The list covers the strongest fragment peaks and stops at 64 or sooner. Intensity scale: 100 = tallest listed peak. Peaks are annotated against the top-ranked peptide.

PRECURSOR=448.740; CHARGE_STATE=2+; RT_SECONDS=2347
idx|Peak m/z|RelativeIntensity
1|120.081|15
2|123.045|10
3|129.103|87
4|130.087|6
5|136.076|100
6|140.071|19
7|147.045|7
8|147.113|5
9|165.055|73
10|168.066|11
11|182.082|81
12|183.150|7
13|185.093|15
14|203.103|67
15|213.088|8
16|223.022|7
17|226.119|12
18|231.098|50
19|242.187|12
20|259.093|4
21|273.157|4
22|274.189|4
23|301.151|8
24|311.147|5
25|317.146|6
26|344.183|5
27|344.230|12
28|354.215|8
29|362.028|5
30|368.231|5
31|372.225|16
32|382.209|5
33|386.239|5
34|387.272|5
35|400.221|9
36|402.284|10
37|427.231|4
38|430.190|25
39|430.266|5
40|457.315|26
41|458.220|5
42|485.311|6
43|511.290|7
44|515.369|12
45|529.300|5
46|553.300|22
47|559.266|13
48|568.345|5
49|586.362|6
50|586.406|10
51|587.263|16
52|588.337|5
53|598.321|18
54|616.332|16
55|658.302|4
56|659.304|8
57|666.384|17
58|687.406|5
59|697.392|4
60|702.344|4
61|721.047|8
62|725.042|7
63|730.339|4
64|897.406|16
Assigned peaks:
m/z 136.076: immonium Y
m/z 182.082: y1
m/z 203.103: a2
m/z 213.088: b2-H2O
m/z 231.098: b2
m/z 242.187: IK internal
m/z 273.157: KGS internal
m/z 344.183: b3
m/z 372.225: KGSV internal
m/z 386.239: IKGS internal
m/z 511.290: b5-H2O
m/z 529.300: b5
m/z 553.300: y5
m/z 588.337: a6
m/z 598.321: b6-H2O
m/z 616.332: b6
m/z 666.384: y6
m/z 697.392: b7-H2O
Best hit: TEIKGSVY (high)
Modified residues: none; Molecular formula: C40H65N9O14; Protein: Zinc finger-containing ubiquitin peptidase 1 (ZUP1, Q96AP4); Position in protein: 140-147

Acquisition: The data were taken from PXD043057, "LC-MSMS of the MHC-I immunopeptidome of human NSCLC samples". The sample was prepared from Homo sapiens. Experimental condition: material: lung tumor tissue; clinical group: non-small cell lung carcinoma; extract: MHC class I immunoprecipitation (W6/32), eluted peptides. Prep note: protease digestion skipped. Note that the instrument was orbitrap.